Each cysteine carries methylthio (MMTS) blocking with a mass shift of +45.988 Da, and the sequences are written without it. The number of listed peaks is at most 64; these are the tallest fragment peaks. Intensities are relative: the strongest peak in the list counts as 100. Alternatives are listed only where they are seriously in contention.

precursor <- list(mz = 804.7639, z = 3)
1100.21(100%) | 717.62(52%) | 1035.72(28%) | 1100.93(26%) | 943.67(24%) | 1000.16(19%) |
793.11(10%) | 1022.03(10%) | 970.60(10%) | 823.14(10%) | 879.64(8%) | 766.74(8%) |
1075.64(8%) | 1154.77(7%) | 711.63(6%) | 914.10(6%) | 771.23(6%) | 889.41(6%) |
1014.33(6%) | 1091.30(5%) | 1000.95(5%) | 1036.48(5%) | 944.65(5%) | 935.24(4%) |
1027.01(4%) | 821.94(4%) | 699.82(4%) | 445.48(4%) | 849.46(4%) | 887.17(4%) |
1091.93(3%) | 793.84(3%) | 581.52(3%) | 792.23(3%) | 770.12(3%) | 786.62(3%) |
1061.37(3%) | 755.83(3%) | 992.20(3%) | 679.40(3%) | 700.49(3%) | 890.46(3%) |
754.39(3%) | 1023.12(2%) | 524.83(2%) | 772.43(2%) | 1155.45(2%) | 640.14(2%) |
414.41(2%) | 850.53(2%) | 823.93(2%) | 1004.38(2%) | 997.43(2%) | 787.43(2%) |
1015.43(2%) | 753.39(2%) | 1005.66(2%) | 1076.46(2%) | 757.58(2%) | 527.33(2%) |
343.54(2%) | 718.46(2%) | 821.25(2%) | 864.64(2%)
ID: NVEALQILQELIFDHTNSLSK
Certainty: 0.99
Formula: C107H174N28O35
Mass error: +0.1 ppm
Bonds covered: 7 of 20
Taxon: Bemisia tabaci
Order not shown by the fragments: N1-V2, L8-L11, I12-K21
Annotated peaks: 1100.21 is y19^2 | 1035.72 is y18^2 | 943.67 is y16^2 | 1000.16 is y17^2 | 823.14 is y14^2 | 879.64 is y15^2 | 581.52 is y10^2 | 527.33 is b5

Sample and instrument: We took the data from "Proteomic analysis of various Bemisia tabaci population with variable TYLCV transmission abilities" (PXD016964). Sample species: Bemisia tabaci. The sample: material: whole adult insects; medium: cotton seedlings. Digested with trypsin. Instrument = LTQ Orbitrap Velos. MS2 resolution: low (0.5 m/z tolerance).